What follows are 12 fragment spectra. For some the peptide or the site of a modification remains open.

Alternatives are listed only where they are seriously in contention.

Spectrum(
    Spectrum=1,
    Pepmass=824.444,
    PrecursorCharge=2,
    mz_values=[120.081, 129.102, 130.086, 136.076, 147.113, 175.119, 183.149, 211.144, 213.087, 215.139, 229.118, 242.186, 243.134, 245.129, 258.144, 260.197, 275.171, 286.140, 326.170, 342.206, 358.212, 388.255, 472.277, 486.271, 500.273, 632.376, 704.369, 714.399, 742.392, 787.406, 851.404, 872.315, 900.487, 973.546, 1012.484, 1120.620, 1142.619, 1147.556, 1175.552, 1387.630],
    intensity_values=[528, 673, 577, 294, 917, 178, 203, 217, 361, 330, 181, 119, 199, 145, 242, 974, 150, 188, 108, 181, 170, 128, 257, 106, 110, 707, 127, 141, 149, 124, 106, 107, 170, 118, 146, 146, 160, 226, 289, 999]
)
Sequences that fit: {"LEDGLFNNLPFLQK": "99%"}
Calculated mass: 1646.8668 Da
Share of listed intensity explained: 46%
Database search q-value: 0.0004
Order not shown by the fragments: L1-E2, D3-L5, N7-L9, P10-F11
Interpreted peaks:
  120.081 Imm-F
  129.102 y1-H2O
  130.086 y1-NH3
  147.113 y1
  215.139 a2
  243.134 b2
  258.144 y2-NH3
  275.171 y2
  286.140 int. DGL
  358.212 int. LPF
  388.255 y3
  486.271 int. PFLQ
  632.376 y5
  973.546 y8
  1120.620 y9

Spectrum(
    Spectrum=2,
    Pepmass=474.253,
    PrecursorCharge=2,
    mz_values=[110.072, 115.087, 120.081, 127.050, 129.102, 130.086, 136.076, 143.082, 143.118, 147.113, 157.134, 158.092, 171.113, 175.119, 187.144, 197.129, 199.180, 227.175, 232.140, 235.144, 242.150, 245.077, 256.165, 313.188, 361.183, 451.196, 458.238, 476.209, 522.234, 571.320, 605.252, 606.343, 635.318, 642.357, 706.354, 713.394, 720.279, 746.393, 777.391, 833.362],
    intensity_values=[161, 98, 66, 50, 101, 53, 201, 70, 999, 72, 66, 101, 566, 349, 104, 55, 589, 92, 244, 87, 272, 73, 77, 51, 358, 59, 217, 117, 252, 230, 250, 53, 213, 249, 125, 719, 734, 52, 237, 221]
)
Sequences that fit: {"AVAALAM[+15.9949]ER": "99%"}
Calculated mass: 946.4906 Da
Share of listed intensity explained: 54%
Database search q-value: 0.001
Order not shown by the fragments: A1-V2, M7-E8
Interpreted peaks:
  143.118 a2
  158.092 y1-NH3
  171.113 b2
  175.119 y1
  242.150 b3
  256.165 int. AAL
  313.188 b4
  451.196 y3
  458.238 y4-CH4SO
  522.234 y4
  571.320 y5-CH4SO
  635.318 y5
  642.357 y6-CH4SO
  706.354 y6
  713.394 y7-CH4SO
  777.391 y7

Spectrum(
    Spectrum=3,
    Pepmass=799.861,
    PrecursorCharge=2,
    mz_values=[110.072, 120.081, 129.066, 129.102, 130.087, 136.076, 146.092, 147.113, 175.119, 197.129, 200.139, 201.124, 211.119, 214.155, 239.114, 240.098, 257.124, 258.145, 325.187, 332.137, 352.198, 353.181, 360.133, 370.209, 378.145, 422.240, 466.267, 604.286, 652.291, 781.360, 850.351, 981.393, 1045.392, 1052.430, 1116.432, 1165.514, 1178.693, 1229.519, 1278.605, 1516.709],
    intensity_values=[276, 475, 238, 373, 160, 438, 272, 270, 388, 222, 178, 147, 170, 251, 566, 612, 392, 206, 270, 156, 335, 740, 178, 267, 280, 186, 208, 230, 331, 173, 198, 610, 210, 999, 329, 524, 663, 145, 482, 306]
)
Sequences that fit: {"QQLLAM[+15.9949]MDTMMGGR": "55%", "QQLLAMM[+15.9949]DTMMGGR": "30%"}
Positional isomers that this scan does not fully resolve.
Interpreted peaks under the best match:
  175.119 y1
  239.114 b2-H2O
  240.098 b2-NH3
  257.124 b2
  352.198 b3-H2O
  353.181 b3-NH3
  370.209 b3
  466.267 b4-NH3
  652.291 y6
  981.393 y9-CH4SO
  1045.392 y9
  1052.430 y10-CH4SO
  1116.432 y10
  1165.514 y11-CH4SO
  1229.519 y11
  1278.605 y12-CH4SO

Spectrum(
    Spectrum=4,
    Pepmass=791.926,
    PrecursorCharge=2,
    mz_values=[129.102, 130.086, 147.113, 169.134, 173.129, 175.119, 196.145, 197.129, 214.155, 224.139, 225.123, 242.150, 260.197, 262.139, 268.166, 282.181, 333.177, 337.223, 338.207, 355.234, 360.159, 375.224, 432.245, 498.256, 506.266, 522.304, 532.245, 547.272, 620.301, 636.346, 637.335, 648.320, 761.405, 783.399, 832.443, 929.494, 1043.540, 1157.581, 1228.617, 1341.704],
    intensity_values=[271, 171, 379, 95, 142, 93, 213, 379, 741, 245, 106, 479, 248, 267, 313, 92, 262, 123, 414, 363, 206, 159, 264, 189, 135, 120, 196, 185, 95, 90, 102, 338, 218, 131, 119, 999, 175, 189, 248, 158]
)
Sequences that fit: {"QLLANNPALTDVADK": "99%"}
Calculated mass: 1581.8362 Da
Share of listed intensity explained: 75%
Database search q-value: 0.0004
Order not shown by the fragments: Q1-L2
Interpreted peaks:
  129.102 y1-H2O
  130.086 y1-NH3
  147.113 y1
  214.155 a2
  224.139 b2-H2O
  225.123 b2-NH3
  242.150 b2
  262.139 y2
  282.181 int. PAL
  333.177 y3
  337.223 b3-H2O
  338.207 b3-NH3
  355.234 b3
  432.245 y4
  498.256 int. PALTD
  522.304 b5-H2O
  547.272 y5
  636.346 b6-H2O
  637.335 b6-NH3
  648.320 y6
  761.405 y7
  832.443 y8
  929.494 y9
  1043.540 y10
  1157.581 y11
  1228.617 y12
  1341.704 y13

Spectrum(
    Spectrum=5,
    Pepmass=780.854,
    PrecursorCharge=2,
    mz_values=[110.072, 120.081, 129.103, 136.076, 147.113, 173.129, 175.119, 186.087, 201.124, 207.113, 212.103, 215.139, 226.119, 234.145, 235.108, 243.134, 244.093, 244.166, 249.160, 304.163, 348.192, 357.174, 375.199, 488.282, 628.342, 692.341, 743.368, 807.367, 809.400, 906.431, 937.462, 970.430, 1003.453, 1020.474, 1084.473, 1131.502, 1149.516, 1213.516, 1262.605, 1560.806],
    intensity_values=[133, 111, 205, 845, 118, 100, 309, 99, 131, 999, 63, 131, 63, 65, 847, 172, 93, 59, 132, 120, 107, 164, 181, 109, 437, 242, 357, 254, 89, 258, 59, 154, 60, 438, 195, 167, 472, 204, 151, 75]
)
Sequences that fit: {"AYIENYDGM[+15.9949]IAER": "99%"}
Calculated mass: 1559.6926 Da
Share of listed intensity explained: 81%
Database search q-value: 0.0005
Order not shown by the fragments: A1-Y2, G8-M9
Interpreted peaks:
  136.076 Imm-Y
  175.119 y1
  207.113 a2
  215.139 int. IE-CO
  235.108 b2
  243.134 int. IE
  244.093 int. EN
  304.163 y2
  348.192 b3
  357.174 int. IEN
  375.199 y3
  488.282 y4
  628.342 y6-CH4SO
  692.341 y6
  743.368 y7-CH4SO
  807.367 y7
  906.431 y8-CH4SO
  970.430 y8
  1020.474 y9-CH4SO
  1084.473 y9
  1149.516 y10-CH4SO
  1213.516 y10
  1262.605 y11-CH4SO

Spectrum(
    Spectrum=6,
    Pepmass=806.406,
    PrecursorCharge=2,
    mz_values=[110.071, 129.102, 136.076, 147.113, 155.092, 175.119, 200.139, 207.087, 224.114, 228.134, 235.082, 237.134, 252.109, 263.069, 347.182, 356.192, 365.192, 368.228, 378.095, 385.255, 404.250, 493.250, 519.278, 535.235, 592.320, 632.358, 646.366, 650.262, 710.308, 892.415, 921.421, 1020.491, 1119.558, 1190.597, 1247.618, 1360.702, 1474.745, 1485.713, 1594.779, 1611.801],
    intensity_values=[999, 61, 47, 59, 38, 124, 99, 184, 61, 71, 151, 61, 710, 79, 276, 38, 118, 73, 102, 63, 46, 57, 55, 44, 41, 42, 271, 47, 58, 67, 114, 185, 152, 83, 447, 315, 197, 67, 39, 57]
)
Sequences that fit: {"HNIGAVVC[+57.0215]DFNPLR": "99%"}
Calculated mass: 1610.7987 Da
Share of listed intensity explained: 81%
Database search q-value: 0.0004
Order not shown by the fragments: C8-D9, F10-N11, P12-L13
Interpreted peaks:
  110.071 Imm-H
  175.119 y1
  200.139 int. NI-CO
  224.114 a2
  228.134 int. NI
  235.082 b2-NH3
  252.109 b2
  347.182 b3-H2O
  356.192 int. NIGA
  365.192 b3
  368.228 y3-NH3
  385.255 y3
  493.250 b5
  592.320 b6
  646.366 y5
  921.421 y7
  1020.491 y8
  1119.558 y9
  1190.597 y10
  1247.618 y11
  1360.702 y12
  1474.745 y13
  1611.801 prec

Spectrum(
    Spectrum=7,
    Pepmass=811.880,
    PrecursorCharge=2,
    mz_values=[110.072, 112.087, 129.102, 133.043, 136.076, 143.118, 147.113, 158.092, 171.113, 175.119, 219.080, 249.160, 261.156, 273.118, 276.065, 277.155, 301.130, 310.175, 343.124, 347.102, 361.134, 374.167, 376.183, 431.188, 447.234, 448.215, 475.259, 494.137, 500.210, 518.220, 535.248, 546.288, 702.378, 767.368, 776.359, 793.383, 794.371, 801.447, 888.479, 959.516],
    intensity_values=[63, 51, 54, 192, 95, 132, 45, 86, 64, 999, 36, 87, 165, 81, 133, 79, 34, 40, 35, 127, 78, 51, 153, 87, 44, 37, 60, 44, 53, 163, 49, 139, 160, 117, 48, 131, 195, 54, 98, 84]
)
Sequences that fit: {"AVC[+57.0215]DAM[+15.9949]ASVGVAVDGGK": "99%"}
Calculated mass: 1621.7440 Da
Share of listed intensity explained: 35%
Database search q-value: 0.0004
Order not shown by the fragments: C3-M6, G10-V11, A12-V13
Interpreted peaks:
  129.102 y1-H2O
  133.043 Imm-C(cam)
  143.118 a2
  147.113 y1
  171.113 b2
  261.156 y3
  347.102 int. C[+57.0215]DA
  376.183 y4
  494.137 int. C[+57.0215]DAM[+15.9949]
  546.288 y6
  702.378 y8
  776.359 y16^2
  801.447 y9
  888.479 y10
  959.516 y11

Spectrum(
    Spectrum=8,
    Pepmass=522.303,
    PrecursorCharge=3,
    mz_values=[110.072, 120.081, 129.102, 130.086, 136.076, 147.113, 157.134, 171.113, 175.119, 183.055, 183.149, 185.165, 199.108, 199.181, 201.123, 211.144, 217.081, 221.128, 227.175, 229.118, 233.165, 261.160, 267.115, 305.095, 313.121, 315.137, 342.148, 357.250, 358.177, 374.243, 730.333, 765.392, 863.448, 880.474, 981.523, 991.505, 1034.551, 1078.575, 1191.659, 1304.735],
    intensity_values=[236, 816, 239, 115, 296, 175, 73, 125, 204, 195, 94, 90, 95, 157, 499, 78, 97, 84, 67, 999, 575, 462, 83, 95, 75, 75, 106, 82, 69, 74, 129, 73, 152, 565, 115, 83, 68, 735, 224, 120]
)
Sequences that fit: {"FIILPTPNSPRPGR": "90%"}
Calculated mass: 1563.8885 Da
Share of listed intensity explained: 54%
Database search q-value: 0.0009
Order not shown by the fragments: F1-I2, P7-G13
Interpreted peaks:
  120.081 Imm-F
  171.113 int. PT-CO
  175.119 y1
  183.149 int. LP-CO
  199.108 int. PT
  199.181 int. II-CO
  211.144 int. LP
  227.175 int. II
  233.165 a2
  261.160 b2
  374.243 b3
  863.448 y8-NH3
  880.474 y8
  981.523 y9
  1078.575 y10
  1191.659 y11
  1304.735 y12

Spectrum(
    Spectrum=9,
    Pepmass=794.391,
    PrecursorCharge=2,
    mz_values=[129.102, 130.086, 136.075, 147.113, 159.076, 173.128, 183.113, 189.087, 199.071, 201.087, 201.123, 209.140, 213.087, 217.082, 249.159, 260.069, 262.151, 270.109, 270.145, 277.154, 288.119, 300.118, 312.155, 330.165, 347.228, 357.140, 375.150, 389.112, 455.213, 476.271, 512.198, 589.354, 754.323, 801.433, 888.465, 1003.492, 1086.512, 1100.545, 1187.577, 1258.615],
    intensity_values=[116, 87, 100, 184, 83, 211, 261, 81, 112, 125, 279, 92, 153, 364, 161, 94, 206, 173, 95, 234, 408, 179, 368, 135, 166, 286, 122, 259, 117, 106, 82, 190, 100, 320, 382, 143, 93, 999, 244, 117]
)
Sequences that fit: {"ISEASPDSPDLESLK": "99%"}
Calculated mass: 1586.7675 Da
Share of listed intensity explained: 79%
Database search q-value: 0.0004
Order not shown by the fragments: I1-S2, P9-D10, S13-L14
Interpreted peaks:
  129.102 y1-H2O
  130.086 y1-NH3
  147.113 y1
  159.076 int. AS
  173.128 a2
  183.113 b2-H2O
  189.087 int. SE-CO
  199.071 int. SE-H2O
  201.087 int. EA
  201.123 b2
  213.087 int. PD
  217.082 int. SE
  270.109 int. SEA-H2O
  288.119 int. SEA
  300.118 int. SPD
  312.155 b3-H2O
  330.165 b3
  347.228 y3
  375.150 int. SEAS
  455.213 int. PDLE
  476.271 y4
  512.198 int. PDSPD
  589.354 y5
  801.433 y7
  888.465 y8
  1003.492 y9
  1100.545 y10
  1187.577 y11
  1258.615 y12

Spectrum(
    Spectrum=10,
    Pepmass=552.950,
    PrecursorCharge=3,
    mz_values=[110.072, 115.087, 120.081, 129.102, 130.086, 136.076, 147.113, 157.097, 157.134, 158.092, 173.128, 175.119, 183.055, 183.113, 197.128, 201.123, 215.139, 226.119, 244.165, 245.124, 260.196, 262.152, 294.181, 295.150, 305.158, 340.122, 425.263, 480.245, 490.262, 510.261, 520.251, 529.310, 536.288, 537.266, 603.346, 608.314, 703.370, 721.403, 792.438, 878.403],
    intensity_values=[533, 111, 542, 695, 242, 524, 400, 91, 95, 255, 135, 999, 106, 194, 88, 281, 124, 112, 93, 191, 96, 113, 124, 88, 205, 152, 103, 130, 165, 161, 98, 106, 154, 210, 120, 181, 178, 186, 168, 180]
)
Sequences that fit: {"RFESFSTVTINNNK": "90%"}
Calculated mass: 1655.8267 Da
Share of listed intensity explained: 27%
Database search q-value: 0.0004
Order not shown by the fragments: R1-S4, F5-V8, T9-I10
Interpreted peaks:
  120.081 Imm-F
  129.102 y1-H2O
  130.086 y1-NH3
  147.113 y1
  245.124 y4^2
  520.251 b4
  703.370 y6

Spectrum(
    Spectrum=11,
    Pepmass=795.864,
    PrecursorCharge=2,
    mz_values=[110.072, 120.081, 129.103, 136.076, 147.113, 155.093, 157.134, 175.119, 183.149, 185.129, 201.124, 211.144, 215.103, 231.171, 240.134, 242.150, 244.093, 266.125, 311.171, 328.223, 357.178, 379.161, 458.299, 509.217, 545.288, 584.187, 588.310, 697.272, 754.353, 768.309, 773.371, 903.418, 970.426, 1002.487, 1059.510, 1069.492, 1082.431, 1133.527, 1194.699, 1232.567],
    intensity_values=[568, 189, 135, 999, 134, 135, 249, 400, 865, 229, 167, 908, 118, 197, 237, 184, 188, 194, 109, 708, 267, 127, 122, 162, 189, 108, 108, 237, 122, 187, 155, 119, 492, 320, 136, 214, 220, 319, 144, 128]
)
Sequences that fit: {"DNHC[+57.0215]GIASSASYPLV": "90%"}
Calculated mass: 1589.7144 Da
Share of listed intensity explained: 32%
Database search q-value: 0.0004
Order not shown by the fragments: D1-G5, S8-Y12, L14-V15
Interpreted peaks:
  110.072 Imm-H
  136.076 Imm-Y
  231.171 y2
  242.150 int. GIA
  328.223 y3
  584.187 b5
  697.272 b6
  768.309 b7
  1082.431 b11-H2O

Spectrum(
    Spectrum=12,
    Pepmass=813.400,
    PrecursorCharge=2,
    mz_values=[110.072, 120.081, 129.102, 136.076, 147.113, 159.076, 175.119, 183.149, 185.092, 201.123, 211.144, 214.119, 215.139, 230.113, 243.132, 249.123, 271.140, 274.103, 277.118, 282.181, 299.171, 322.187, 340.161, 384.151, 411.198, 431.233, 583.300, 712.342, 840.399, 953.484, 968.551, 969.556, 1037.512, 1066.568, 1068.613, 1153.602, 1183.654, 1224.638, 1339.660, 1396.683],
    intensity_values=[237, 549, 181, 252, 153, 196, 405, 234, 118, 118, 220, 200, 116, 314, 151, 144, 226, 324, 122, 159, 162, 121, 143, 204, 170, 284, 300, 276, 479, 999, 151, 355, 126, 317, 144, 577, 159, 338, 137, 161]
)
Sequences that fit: {"GATGDASILQEFNFR": "99%"}
Calculated mass: 1624.7845 Da
Share of listed intensity explained: 61%
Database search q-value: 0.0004
Order not shown by the fragments: G1-T3, F12-N13
Interpreted peaks:
  120.081 Imm-F
  159.076 int. TG
  175.119 y1
  201.123 int. SI
  230.113 b3
  249.123 int. EF-CO
  274.103 int. TGD
  277.118 int. EF
  322.187 y2
  384.151 b5-H2O
  583.300 y4
  712.342 y5
  840.399 y6
  953.484 y7
  1066.568 y8
  1153.602 y9
  1224.638 y10
  1339.660 y11
  1396.683 y12

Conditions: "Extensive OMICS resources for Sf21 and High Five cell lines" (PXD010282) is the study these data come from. The study's record names Spodoptera frugiperda and Trichoplusia ni. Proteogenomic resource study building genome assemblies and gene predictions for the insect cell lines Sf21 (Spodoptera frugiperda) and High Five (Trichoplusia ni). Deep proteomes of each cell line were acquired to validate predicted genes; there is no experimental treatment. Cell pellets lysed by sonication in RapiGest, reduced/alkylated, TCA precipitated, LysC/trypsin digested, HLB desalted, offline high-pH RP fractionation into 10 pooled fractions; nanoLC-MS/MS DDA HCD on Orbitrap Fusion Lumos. Peptides were produced with trypsin as the protease. These are deconvoluted peaks, so an ion of higher charge, the precursor included, can appear at its 1+ m/z.